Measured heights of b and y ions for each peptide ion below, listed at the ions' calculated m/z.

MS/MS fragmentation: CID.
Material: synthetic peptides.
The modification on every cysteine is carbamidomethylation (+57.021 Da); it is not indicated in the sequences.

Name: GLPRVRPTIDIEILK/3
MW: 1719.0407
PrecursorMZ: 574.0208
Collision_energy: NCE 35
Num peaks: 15
260.197 60 y2
340.222 40 b6(2+)
373.281 80 y3
424.267 10 b4
495.814 30 b9(2+)
502.324 20 y4
521.313 20 y9(2+)
553.327 480 b10(2+)
609.870 80 b11(2+)
615.408 120 y5
674.391 999 b12(2+)
679.436 20 b6
730.933 999 b13(2+)
787.475 989 b14(2+)
1041.619 30 y9

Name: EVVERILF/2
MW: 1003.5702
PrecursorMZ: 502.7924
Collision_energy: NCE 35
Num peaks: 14
166.086 35 y1
229.118 386 b2
279.170 999 y2
328.187 70 b3
363.711 158 b6(2+)
388.737 911 y6(2+)
392.254 140 y3
420.253 35 b7(2+)
457.229 140 b4
548.355 561 y4
613.330 70 b5
677.398 736 y5
726.414 350 b6
776.466 754 y6

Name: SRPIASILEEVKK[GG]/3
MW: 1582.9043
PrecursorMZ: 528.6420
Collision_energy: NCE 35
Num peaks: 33
171.100 40 b3(2+)
195.129 30 y2(2+)
244.140 90 b2
261.156 200 y1
263.161 50 b5(2+)
306.677 769 b6(2+)
309.184 20 y4(2+)
341.193 160 b3
363.219 320 b7(2+)
373.706 110 y5(2+)
389.251 150 y2
419.761 250 b8(2+)
430.248 450 y6(2+)
454.277 130 b4
484.282 539 b9(2+)
486.790 569 y7(2+)
488.319 230 y3
548.803 270 b10(2+)
565.824 50 y9(2+)
598.338 200 b11(2+)
612.346 639 b6
617.362 549 y4
622.366 999 y10(2+)
662.385 150 b12(2+)
670.893 140 y11(2+)
725.430 470 b7
746.404 370 y5
748.943 70 y12(2+)
838.515 100 b8
859.488 450 y6
967.557 20 b9
972.572 200 y7
1195.668 60 b11

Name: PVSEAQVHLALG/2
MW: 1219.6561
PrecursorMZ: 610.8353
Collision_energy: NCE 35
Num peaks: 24
189.123 20 y2
197.128 60 b2
284.160 40 b3
369.219 10 y7(2+)
373.245 30 y4
413.203 50 b4
424.717 110 b8(2+)
469.259 10 y9(2+)
481.259 290 b9(2+)
484.240 40 b5
510.303 150 y5
512.775 40 y10(2+)
516.777 939 b10(2+)
562.309 50 y11(2+)
573.319 999 b11(2+)
711.367 130 b7
737.430 60 y7
808.468 90 y8
848.426 80 b8
937.510 50 y9
961.510 50 b9
1024.542 340 y10
1032.547 130 b10
1123.611 20 y11

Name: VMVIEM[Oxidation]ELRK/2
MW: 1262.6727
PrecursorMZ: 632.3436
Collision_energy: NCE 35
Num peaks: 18
231.116 384 b2
303.214 154 y2
330.185 307 b3
416.298 192 y3
443.269 77 b4
467.755 269 y7(2+)
517.289 999 y8(2+)
545.341 154 y4
559.291 115 b9(2+)
572.311 115 b5
582.809 384 y9(2+)
692.376 307 y5
821.419 653 y6
848.389 115 b7
934.503 653 y7
961.473 77 b8
1033.571 461 y8
1117.574 230 b9